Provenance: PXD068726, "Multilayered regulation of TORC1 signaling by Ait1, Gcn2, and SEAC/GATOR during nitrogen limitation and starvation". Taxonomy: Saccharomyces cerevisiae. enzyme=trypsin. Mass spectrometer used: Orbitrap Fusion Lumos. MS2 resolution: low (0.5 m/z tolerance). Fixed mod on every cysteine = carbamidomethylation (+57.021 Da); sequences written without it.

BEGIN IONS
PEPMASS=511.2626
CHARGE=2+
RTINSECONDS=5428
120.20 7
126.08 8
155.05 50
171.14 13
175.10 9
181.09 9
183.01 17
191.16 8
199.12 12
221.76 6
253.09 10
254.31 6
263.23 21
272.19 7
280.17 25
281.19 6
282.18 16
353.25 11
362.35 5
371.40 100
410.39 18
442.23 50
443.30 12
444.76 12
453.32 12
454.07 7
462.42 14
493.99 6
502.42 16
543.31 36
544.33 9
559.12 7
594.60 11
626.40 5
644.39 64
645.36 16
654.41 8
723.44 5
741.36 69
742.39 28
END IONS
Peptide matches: {"S[Phospho]LPTTPGIR": "confident"}
PTMs: phosphorylation on S1; Theoretical neutral mass: 1020.5005 Da; Mass error: +9.9 ppm; Backbone bonds with an ion: 5 of 8; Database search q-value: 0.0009; Protein's organism: Saccharomyces cerevisiae; Precursor neutral mass: 1020.511 Da; Order taken from the database: S1-L2, P6-I8
Annotated peaks:
| m/z | ion |
|---|---|
| 371.40 | y7(2+) |
| 741.36 | y7 |
| 644.39 | y6 |
| 442.23 | y4 |
| 543.31 | y5 |
| 742.39 | y7 13C |
| 280.17 | b3-H3PO4 |
| 183.01 | b2-H3PO4 |
| 502.42 | precursor-H2O(2+) |
| 645.36 | y6 13C |
| 462.42 | precursor-H3PO4(2+) |
| 443.30 | y4 13C |
| 253.09 | a2 |
| 544.33 | y5 13C |
| 175.10 | y1 |
| 272.19 | y5(2+) |
| 221.76 | y4(2+) |
| 362.35 | y7-H2O(2+) |
| 626.40 | y6-H2O |
| 723.44 | y7-H2O |